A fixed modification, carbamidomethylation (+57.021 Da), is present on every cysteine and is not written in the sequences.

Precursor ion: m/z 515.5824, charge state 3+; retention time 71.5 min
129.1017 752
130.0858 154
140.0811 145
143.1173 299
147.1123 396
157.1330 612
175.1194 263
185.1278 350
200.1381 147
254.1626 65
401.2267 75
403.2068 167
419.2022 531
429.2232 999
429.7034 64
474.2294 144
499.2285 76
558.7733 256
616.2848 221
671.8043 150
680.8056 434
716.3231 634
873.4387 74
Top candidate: LAEDGWNTREPEK, 99%
Modified residues: none
Chemical formula: C66H101N19O24
Monoisotopic mass: 1543.7267 Da
Mass error: -0.8 ppm
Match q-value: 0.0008
Source protein: Nuclear transport factor 2 family protein (PP_2950, Q88IP9)
Measured neutral mass: 1543.725 Da
Stretches of unproven order: G5-W6, N7-E12
What each peak is: 147.1123 [y(1)] | 873.4387 [y(7)] | 558.7733 [y(9)++] | 616.2848 [y(10)++] | 680.8056 [y(11)++] | 716.3231 [y(12)++] | 185.1278 [b(2)] | 129.1017 [y(1)-H2O] | 130.0858 [y(1)-NH3] | 671.8043 [y(11)-H2O++] | 157.1330 [a(2)]

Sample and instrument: Organism: Pseudomonas putida KT2440. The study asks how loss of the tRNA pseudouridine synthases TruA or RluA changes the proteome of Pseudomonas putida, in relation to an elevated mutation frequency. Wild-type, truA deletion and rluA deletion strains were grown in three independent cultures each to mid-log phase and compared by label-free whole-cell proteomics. The sample: strain: PaW85 (KT2440 isogenic); material: whole cells; genotype: rluA deletion; medium: M9 glucose + casamino acids; time: mid-log phase. Enzyme: trypsin. Data were collected on LTQ Orbitrap XL.